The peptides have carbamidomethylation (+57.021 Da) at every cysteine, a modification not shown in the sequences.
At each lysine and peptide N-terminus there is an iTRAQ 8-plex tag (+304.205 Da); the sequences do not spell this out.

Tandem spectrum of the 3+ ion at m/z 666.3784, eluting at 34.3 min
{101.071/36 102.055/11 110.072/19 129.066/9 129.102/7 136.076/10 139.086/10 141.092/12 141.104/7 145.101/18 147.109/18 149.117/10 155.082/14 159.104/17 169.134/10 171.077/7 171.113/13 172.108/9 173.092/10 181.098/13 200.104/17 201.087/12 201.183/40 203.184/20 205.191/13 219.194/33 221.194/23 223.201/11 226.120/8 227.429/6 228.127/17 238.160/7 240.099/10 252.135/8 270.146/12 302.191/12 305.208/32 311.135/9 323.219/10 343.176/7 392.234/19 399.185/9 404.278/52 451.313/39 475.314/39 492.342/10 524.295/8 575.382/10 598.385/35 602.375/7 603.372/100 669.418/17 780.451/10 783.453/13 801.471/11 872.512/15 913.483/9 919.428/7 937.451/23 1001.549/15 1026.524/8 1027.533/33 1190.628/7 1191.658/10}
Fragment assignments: y1 +K (451.313) | y2 +F (598.385) | y3 +A (669.418) | b1 +V (404.278) | b2 +A (475.314) | b3 +Q (603.372) | b5 +PT (801.471) | b6 +A (872.512) | b7 +E (1001.549) | y4-NH3 (780.451) | a3 (575.382) | int(PTAE) (399.185) | immonium Q (101.071) | immonium E (102.055) | tag ion (305.208)
Suggested sequence: VAQPTAEQAQAFK (confidence 99%)
Modified residues: only the fixed ones
Molecular formula: C75[13C]14H145N23[15N]2O26
Calculated monoisotopic mass: 1996.1203 Da
Precursor mass error: -3.5 ppm
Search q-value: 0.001
From protein: non-specific serine/threonine protein kinase (ARAF, A0A452FPR8)
Protein positions: 345-357
Observed mass: 1996.113 Da
Residues whose order the peaks leave open: P4-T5, Q8-Q10

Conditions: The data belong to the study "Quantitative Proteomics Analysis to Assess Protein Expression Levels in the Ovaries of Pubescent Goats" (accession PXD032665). The sample derives from Capra hircus. Experimental condition: strain: Anhui white goat; material: ovary; itraq mix: prepubertal and pubertal ovaries. Proteolysis: trypsin. The spectra were recorded on Q Exactive HF.